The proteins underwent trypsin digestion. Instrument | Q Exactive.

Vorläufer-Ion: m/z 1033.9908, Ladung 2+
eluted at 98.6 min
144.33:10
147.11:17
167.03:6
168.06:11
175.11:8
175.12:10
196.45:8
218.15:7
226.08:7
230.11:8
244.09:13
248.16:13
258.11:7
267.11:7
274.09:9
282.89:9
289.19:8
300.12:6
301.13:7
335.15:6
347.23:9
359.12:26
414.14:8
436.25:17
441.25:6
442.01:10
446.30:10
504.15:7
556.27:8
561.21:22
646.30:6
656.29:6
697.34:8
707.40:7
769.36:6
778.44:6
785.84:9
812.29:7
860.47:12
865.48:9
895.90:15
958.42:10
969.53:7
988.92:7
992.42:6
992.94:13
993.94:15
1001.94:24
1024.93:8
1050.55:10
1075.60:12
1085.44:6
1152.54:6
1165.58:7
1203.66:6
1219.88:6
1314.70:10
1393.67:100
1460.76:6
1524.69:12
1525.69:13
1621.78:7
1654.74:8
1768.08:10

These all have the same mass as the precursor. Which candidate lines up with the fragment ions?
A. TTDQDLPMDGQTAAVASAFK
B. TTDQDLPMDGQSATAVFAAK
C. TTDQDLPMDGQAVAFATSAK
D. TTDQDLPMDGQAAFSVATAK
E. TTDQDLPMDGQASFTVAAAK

Option: B; peptide: TTDQDLPMDGQSATAVFAAK. b and y ions matched to peaks: 8 for A, 13 for B, 9 for C, 9 for D and 11 for E.

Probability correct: 0.99
Identified fragments:
147.11,y1
218.15,y2
289.19,y3
436.25,y4
707.40,y7
778.44,y8
865.48,y9
1050.55,y11
1165.58,y12
1393.67,y14
697.34,y14++
1621.78,y16
561.21,b5
300.12,b3-H2O
656.29,b6-H2O
175.11,a2
359.12,int. DQD
Probable co-eluting peptide: SGDDETQEQTIADDLVVTK [z=2] - y2 248.16, y3 347.23, y4 446.30, b5 504.15, y8 860.47